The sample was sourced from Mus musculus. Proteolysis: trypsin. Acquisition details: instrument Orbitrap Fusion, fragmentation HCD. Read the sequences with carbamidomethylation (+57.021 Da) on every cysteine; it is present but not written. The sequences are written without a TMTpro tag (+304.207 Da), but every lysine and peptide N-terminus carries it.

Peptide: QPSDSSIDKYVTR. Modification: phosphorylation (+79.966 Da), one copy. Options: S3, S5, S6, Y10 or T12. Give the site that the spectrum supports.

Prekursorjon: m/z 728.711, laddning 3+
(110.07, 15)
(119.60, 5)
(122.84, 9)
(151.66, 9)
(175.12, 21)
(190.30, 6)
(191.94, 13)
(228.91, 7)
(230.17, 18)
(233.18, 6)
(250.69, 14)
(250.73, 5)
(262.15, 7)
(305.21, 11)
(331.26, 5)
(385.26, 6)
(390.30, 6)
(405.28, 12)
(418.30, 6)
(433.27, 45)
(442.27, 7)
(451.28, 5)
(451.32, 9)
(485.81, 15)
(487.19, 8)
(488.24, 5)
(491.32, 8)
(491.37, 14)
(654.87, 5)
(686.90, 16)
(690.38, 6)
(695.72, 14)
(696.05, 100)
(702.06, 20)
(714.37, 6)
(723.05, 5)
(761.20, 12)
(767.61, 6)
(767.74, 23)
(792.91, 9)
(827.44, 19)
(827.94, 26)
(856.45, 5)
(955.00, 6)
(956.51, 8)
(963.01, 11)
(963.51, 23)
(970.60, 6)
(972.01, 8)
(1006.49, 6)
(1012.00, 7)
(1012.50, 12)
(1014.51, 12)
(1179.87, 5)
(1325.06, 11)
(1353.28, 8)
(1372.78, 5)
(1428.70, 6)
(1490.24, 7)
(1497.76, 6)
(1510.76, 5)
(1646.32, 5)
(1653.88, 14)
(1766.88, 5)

With the modification at S3, the peptide reads QPS[+79.9663]DSSIDKYVTR. The signal assigned to y9++ at 686.90 and y9 at 1372.78 is compatible with S3 and not with S5. The evidence from y9++ at 686.90 and y9 at 1372.78 fits S3 and not S6. Supporting ion data: y5++ at 485.81, y9++ at 686.90 and y5 at 970.60. Fit: S3, not Y10.

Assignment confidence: almost certain
Interpreted peaks:
175.12	y1
970.60	y5
485.81	y5++
1372.78	y9
686.90	y9++
433.27	b1
955.00	b11++
1653.88	y12-H3PO4
827.44	y12-H3PO4++
714.37	b4-H3PO4
856.45	b10-H3PO4++
956.51	b12-H3PO4++
405.28	a1
696.05	precursor-H3PO4+++
305.21	intact tag
827.94	y12-H3PO4++ isotope